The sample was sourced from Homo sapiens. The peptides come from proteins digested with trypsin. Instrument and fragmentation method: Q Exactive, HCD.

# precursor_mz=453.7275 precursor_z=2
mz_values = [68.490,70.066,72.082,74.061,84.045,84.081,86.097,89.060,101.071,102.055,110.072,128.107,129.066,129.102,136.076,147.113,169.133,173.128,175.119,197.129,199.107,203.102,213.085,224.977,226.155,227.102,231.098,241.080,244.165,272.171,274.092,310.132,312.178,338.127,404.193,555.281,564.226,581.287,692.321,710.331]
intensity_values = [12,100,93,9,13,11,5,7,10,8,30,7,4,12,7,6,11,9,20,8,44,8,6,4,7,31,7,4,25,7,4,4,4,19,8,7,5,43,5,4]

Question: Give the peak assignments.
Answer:
y1 +K	147.113
y2 +P	244.165
y5 +PCH	581.287
y6 +E	710.331
y7^2 +P	404.193
b2 +VP	197.129
y1-H2O	129.102
y2-H2O	226.155
y6-H2O	692.321
a2	169.133
int. PE-CO	199.107
int. PE	227.102
int. PCH	338.127
int. PEPCH	564.226
Imm-P	70.066
Imm-V	72.082
Imm-E-H2O	84.045
Imm-K-NH3	84.081
Imm-E	102.055
Imm-H	110.072

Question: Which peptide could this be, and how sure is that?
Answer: VPEPCHPK (confidence 99%)

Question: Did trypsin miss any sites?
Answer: No missed cleavages.

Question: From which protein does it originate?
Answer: Cornifin-A (SPRR1A, P35321), residues 45 to 52; it is shared, with other genes numbering 1.

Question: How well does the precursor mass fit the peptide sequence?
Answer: Calc. m/z 453.7287, error -2.7 ppm.